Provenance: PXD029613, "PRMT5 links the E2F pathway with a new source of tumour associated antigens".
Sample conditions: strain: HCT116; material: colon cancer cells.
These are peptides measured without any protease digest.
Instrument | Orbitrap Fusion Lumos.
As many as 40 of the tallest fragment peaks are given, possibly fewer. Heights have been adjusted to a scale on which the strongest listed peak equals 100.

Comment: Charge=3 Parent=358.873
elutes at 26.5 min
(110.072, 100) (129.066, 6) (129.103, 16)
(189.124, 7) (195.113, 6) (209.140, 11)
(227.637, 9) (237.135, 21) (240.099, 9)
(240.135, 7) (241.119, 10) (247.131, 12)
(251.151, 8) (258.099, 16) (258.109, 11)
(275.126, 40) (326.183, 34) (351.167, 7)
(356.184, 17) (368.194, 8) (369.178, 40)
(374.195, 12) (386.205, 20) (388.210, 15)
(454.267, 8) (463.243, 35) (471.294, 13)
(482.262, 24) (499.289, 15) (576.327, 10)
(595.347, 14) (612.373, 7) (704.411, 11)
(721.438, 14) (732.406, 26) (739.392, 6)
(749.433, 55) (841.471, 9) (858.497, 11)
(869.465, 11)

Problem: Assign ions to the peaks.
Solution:
y2 189.12
y3 326.18
y4 463.24
y5 576.33
b3 386.21
b4 499.29
b5 612.37
b6 749.43
b2-18 240.14
b2-17 241.12
b3-18 368.19
b3-17 369.18
b4-17 482.26
b5-17 595.35
b6-17 732.41
b7-17 869.47
a4 471.29
a6 721.44
int(HV-28) 209.14
int(HV) 237.14
int(EQ-18) 240.10
int(HH-28) 247.13
int(IH) 251.15
int(EQ) 258.11
int(HH) 275.13
int(HHV) 374.20
int(IHH) 388.21
immonium H 110.07

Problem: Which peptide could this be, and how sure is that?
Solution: KEQIIHHVA
Confidence in the match: 0.99